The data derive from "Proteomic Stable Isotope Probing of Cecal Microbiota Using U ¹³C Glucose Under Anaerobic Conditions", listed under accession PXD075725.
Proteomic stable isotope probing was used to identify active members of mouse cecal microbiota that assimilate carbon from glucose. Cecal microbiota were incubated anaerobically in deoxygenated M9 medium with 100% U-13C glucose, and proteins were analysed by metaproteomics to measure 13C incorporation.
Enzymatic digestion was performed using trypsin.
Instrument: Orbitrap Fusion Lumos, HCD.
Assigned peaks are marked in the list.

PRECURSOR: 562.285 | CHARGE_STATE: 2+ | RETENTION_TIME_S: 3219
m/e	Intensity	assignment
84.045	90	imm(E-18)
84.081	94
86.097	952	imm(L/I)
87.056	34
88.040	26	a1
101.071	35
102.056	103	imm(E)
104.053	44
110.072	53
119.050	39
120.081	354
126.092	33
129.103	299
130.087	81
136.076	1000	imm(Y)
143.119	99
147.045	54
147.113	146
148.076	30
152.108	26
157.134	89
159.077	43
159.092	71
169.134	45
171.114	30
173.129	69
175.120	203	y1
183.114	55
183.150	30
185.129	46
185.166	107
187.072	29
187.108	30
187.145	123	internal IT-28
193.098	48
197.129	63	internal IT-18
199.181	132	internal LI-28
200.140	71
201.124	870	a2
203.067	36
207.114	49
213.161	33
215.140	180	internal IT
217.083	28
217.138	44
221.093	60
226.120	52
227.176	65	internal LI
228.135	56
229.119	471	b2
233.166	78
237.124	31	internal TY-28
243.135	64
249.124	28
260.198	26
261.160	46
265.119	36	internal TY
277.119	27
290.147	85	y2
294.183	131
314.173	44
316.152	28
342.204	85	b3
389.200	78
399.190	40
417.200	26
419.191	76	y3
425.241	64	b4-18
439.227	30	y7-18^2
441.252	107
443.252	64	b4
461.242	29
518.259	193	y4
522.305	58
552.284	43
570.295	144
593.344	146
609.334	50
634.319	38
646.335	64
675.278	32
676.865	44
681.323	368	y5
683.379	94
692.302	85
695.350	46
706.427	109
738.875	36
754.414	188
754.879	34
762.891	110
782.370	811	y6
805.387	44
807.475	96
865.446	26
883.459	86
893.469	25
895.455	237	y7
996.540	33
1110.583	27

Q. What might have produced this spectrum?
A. DLITYVEDR
Probability correct: 99%
Probably mixed in: YGDNKNLEAIEFFK/3 at m/z 563.28, with y1 = 147.113, b2 = 221.093, y2 = 294.183, y3 = 441.252, y4 = 570.295, y5 = 683.379, b6 = 692.302, y6 = 754.414, b7 = 805.387, y7 = 883.459, y8 = 996.540, y9 = 1110.583